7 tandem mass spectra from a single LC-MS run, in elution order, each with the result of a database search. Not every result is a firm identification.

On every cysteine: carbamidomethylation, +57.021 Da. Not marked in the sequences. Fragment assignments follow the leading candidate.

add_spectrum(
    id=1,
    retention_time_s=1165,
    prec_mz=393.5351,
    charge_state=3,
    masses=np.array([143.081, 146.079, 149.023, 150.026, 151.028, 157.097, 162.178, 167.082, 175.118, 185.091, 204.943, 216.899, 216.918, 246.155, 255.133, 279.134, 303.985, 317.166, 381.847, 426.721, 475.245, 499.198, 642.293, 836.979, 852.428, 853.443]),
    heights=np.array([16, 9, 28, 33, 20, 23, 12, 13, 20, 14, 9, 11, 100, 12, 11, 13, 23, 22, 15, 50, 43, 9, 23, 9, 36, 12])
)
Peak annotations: b(2) at 143.081, y(1) at 175.118, y(4)-H2O 2+ at 255.133, y(8) 3+ at 317.166, y(7) 2+ at 426.721, y(8) 2+ at 475.245, y(5) at 642.293, y(7) at 852.428
Rank 1: AASPPLDQHSR
Probability: 90%
Could also be: -
Calculated monoisotopic mass: 1177.5840 Da; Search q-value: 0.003

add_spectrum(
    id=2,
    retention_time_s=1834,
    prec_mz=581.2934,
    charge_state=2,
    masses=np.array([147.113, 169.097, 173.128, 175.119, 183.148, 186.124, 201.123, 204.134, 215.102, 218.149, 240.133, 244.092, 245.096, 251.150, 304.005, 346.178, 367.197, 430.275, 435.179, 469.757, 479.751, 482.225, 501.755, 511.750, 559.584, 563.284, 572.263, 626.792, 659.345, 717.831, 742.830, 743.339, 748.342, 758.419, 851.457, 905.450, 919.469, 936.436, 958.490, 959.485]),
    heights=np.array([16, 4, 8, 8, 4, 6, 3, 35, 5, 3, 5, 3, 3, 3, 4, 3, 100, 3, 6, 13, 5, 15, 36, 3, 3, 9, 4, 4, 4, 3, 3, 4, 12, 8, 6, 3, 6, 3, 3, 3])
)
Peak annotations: -
Rank 1: not identified

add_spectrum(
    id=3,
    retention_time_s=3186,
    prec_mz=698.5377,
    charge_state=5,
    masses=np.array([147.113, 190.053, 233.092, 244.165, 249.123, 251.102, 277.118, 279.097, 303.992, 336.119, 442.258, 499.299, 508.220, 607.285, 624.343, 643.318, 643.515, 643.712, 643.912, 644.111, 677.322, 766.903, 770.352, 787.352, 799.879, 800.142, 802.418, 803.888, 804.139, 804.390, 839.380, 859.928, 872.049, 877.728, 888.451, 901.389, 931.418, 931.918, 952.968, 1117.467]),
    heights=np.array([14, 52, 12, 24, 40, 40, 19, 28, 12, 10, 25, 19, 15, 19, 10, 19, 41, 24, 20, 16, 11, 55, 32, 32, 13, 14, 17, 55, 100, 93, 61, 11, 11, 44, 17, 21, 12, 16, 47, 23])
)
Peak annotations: -
Rank 1: unidentified

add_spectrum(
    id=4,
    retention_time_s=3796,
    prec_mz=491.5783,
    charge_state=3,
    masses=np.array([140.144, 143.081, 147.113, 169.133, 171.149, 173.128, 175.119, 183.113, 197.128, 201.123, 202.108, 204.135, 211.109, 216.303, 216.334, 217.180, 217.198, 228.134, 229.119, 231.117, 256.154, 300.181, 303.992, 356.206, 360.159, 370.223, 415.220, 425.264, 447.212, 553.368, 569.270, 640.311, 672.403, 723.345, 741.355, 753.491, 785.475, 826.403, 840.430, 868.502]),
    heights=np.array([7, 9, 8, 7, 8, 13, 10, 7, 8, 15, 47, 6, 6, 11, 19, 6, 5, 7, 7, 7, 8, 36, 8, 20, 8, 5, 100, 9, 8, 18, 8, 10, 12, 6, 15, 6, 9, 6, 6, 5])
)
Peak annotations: -
Rank 1: unassigned

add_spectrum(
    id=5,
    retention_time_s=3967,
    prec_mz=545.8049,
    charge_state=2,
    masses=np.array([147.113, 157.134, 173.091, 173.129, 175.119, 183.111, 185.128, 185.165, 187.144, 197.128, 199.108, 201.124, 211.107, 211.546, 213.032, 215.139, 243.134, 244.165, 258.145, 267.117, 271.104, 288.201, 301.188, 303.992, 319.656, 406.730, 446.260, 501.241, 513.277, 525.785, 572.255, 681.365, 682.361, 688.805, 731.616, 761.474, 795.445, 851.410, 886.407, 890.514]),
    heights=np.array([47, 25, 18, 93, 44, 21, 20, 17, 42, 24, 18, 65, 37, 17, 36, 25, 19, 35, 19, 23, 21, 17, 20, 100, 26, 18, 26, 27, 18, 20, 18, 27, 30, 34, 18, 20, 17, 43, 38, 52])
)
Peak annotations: -
Rank 1: unidentified

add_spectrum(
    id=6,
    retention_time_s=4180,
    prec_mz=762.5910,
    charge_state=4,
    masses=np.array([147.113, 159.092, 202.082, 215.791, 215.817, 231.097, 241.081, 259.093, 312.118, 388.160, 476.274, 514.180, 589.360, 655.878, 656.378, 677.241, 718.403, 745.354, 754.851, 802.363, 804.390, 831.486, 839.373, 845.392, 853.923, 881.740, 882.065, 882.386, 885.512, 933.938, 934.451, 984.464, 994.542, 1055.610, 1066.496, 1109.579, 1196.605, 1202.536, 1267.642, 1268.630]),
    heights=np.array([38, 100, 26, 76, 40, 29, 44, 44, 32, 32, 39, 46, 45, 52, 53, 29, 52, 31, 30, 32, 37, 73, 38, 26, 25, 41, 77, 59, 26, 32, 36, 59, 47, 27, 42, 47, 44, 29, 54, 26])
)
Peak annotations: -
Rank 1: no reliable match
Some peaks fit a peptide that may have been co-isolated: EEASDYLELDTIK, 2+, precursor 763.37. Ions: y(1) at 147.113, b(2) at 259.093, y(4) at 476.274, y(6) at 718.403, y(7) at 831.486, y(8) at 994.542, y(9) at 1109.579, y(10) at 1196.605, y(11) at 1267.642

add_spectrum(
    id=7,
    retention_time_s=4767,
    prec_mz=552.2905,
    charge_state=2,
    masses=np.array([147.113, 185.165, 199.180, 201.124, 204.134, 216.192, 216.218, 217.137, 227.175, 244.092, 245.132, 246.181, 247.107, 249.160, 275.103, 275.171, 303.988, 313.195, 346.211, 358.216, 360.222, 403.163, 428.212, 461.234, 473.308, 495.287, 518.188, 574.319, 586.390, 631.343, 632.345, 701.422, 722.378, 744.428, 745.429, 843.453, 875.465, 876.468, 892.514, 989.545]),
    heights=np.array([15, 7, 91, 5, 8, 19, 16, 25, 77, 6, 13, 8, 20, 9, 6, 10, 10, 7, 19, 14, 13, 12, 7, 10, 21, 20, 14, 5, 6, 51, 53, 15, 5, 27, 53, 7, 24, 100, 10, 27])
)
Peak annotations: y(1) at 147.113, a(2) at 201.124, y(6) 2+ at 358.216, y(4) at 473.308, b(4) at 518.188, y(5) at 586.390, y(7) at 875.465
Rank 1: DICELVINK
Probability: 75%
Could also be: none of these, 25%
Probably co-isolated: ILMLGLDAAGK, 2+, precursor 551.32. Ions: y(2) at 204.134, b(2) at 227.175, y(3) at 275.171, y(5) at 461.234, y(6) at 574.319, y(7) at 631.343, y(8) at 744.428

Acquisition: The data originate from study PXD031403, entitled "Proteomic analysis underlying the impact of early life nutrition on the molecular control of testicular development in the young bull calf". Organism: Bos taurus. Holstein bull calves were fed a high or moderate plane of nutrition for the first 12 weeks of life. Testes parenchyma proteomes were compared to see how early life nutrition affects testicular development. Recorded for this sample: material: testes parenchyma. The protein sample was treated with trypsin for digestion. Which instrument and fragmentation? Q Exactive and HCD.